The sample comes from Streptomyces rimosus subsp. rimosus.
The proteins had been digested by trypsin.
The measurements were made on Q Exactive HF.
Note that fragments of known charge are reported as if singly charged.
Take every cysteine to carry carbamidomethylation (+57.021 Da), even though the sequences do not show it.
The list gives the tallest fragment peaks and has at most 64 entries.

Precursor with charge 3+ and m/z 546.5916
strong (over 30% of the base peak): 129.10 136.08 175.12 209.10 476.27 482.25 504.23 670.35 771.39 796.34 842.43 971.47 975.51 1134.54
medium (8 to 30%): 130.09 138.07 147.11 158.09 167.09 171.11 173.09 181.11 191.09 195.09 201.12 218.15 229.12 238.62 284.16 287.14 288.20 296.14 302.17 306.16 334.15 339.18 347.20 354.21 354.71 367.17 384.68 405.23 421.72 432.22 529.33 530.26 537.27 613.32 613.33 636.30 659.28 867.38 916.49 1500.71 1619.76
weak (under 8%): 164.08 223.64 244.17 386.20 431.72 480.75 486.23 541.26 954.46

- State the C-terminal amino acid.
  Residue: arginine (R).

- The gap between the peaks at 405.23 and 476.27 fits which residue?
  Gap of 71.04 observed, consistent with residue mass 71.04 for alanine (A).

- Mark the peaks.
  y1 +R 175.12; y2 +M 306.16; y3 +V 405.23; y4 +A 476.27; y5 +H 613.32; y6 +G 670.35; y7 +T 771.39; y7(2+) 386.20; y8 +A 842.43; y8(2+) 421.72; y9 +E 971.47; y10 +Y 1134.54; y11(2+) +H 636.30; y14 +ATG 1500.71; b2 +HA 209.10; b4 +TG 367.17; b5 +H 504.23; b6(2+) +Y 334.15; b7 +E 796.34; b8 +A 867.38; y1-NH3 158.09; b2-H2O 191.09; a2 181.11; a4 339.18; internal GH-CO 167.09; internal AV 171.11; internal AT 173.09; internal GH 195.09; internal TGH 296.14; immonium Y 136.08

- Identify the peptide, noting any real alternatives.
  HATGHYEATGHAVMR
Probability: 0.99

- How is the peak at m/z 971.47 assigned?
  The peak at m/z 971.47 is assigned to y9, which represents the last 9 residues (EATGHAVMR), charge 1+.

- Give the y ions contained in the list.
  y1, y2, y3, y4, y5, y6, y7, y8, y9, y10, y11 and y14.

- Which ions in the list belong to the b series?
  b2, b4, b5, b6, b7 and b8.

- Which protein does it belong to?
  Zn-finger protein (SRIMR7_13240, A0ABY3Z3R7), residues 66 to 80.